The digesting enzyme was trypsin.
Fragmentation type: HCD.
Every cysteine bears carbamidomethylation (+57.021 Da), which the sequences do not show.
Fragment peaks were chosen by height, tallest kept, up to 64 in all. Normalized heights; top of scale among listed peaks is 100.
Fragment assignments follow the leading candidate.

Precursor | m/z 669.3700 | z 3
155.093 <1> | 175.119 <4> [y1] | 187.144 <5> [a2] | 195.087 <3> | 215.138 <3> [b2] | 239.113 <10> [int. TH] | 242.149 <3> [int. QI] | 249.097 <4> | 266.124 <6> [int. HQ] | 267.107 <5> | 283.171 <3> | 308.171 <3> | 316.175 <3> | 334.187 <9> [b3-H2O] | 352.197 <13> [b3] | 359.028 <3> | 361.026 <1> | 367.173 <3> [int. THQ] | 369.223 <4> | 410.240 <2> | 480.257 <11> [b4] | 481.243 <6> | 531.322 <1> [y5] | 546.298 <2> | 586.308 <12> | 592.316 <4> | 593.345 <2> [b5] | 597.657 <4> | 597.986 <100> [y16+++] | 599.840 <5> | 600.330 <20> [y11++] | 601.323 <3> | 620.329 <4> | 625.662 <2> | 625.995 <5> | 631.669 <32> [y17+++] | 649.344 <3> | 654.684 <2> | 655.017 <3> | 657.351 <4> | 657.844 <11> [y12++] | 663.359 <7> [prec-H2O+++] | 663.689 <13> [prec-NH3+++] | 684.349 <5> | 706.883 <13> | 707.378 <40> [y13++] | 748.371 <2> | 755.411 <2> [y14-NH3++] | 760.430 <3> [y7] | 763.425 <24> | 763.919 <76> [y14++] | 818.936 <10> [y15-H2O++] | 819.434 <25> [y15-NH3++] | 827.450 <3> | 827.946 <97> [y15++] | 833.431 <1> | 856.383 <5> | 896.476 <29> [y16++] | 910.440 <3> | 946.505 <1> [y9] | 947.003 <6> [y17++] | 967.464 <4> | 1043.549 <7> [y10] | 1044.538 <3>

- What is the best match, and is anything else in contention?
  ITHQIVDRPGQ[Deamidated]QTSVIGR
Match confidence: fairly high